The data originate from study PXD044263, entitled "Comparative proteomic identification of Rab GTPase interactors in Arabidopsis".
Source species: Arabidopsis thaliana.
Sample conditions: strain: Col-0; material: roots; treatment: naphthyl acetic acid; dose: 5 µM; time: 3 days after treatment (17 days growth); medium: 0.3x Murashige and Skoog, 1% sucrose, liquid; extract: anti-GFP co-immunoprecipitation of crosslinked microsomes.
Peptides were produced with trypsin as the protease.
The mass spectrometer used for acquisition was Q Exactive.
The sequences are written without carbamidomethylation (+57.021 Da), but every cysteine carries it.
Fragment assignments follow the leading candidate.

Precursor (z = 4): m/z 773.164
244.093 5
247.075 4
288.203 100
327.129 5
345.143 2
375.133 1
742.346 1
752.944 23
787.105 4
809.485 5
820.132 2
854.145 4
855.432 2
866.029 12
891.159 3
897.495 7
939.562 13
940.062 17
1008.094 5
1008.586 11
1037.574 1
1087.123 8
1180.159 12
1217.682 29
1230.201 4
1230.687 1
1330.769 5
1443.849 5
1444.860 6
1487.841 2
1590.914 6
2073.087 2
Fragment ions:
244.09 → internal-DQ
247.08 → internal-MD
288.20 → y2
327.13 → internal-DQT-H2O
345.14 → internal-DQT
375.13 → internal-MDQ
752.94 → y12++
787.11 → y20+++
809.49 → y13++
820.13 → y21+++
866.03 → y14++
897.50 → y7
939.56 → y15++
940.06 → y15++ 13C
1008.09 → y16++
1008.59 → y16++ 13C
1087.12 → y18++
1180.16 → y20++
1487.84 → y12-NH3
Best hit: GVMDQTVGEGTHFLIPILQRPHIFDIR, high, 90%
Bonds covered: 10 of 26 | Residues whose order the peaks leave open: G1-T6, G8-E9, G10-T11, P16-R20, P21-D25, I26-R27